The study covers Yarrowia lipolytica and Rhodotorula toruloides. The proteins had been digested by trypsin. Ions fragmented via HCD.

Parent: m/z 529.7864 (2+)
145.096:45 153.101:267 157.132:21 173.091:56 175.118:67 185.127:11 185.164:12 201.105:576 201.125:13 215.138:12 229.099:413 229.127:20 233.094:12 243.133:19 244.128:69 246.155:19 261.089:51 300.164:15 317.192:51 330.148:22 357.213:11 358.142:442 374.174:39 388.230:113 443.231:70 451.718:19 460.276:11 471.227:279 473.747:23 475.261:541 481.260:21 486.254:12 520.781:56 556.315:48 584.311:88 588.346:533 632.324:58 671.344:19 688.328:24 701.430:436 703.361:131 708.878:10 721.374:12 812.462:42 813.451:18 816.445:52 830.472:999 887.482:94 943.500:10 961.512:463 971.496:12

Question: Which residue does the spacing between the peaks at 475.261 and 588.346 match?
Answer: The step is 113.085; leucine or isoleucine (L/I) has residue mass 113.084 and matches it.

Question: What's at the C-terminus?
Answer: Arginine (R)

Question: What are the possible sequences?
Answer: PMELLSAAAR [0.99]

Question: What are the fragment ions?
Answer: 175.118 y1; 201.105 a2; 201.125 internal LS; 215.138 internal EL-28; 229.099 b2; 229.127 y2-17; 233.094 internal ME-28; 243.133 internal EL; 246.155 y2; 261.089 internal ME; 300.164 y3-17; 317.192 y3; 330.148 a3; 358.142 b3; 374.174 internal MEL; 388.230 y4; 443.231 a4; 471.227 b4; 475.261 y5; 481.260 y9^2; 520.781 p-18^2; 556.315 a5; 584.311 b5; 588.346 y6; 671.344 b6; 701.430 y7; 812.462 y8-18; 813.451 y8-17; 830.472 y8; 943.500 y9-18; 961.512 y9

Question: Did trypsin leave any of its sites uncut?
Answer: Zero missed sites.

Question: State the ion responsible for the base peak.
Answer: m/z 830.472 = y8; the last 8 residues (ELLSAAAR), charge 1+.

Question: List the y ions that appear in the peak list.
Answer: y1, y2, y3, y4, y5, y6, y7, y8 and y9.